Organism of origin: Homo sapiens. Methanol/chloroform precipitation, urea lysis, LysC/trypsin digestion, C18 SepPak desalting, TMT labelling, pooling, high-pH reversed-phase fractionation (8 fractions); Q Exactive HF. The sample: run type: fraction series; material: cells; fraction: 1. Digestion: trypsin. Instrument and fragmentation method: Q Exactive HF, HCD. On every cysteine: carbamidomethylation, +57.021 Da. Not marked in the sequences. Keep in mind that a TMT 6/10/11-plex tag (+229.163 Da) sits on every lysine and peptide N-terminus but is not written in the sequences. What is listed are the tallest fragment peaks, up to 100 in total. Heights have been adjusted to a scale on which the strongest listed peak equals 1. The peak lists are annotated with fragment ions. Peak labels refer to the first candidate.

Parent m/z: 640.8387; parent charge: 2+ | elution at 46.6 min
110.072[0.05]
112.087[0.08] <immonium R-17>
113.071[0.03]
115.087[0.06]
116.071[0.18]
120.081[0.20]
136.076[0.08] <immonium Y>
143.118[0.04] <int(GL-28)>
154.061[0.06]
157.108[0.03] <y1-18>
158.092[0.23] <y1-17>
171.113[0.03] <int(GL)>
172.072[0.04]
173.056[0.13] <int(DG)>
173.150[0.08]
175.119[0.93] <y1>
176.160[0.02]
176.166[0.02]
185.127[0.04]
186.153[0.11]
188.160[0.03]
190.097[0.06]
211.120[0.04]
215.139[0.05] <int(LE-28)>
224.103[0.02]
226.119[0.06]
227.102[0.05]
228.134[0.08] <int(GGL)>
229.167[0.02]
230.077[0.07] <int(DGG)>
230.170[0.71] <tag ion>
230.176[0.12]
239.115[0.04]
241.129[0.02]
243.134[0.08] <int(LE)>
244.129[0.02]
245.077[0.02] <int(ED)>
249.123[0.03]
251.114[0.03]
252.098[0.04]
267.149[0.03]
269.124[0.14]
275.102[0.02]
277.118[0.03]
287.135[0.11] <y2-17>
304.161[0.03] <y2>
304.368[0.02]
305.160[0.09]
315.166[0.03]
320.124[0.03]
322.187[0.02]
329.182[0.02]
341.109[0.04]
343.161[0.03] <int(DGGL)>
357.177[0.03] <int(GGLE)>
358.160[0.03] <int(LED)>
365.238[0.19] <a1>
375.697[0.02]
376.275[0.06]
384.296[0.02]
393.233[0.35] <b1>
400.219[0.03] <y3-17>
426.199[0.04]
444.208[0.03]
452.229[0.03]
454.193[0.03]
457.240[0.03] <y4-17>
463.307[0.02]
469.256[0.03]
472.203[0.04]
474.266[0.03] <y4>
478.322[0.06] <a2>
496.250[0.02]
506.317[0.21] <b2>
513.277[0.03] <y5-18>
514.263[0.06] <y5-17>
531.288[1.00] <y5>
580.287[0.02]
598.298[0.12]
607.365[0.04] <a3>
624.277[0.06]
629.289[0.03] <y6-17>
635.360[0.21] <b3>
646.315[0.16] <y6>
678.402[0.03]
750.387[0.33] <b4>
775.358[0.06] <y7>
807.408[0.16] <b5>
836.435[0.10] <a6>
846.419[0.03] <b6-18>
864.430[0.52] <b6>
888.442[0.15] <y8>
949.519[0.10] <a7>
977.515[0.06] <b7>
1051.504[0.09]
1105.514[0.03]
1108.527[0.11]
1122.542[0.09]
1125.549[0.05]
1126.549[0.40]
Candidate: YLEDGGLER (firm, 99%)
Calculated monoisotopic mass: 1279.6611 Da
Backbone bonds with an ion: 8 of 8
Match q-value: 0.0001
From protein: Epoxide hydrolase 1 (EPHX1, P07099)
Position in protein: 339-347
Residues whose order the peaks leave open: none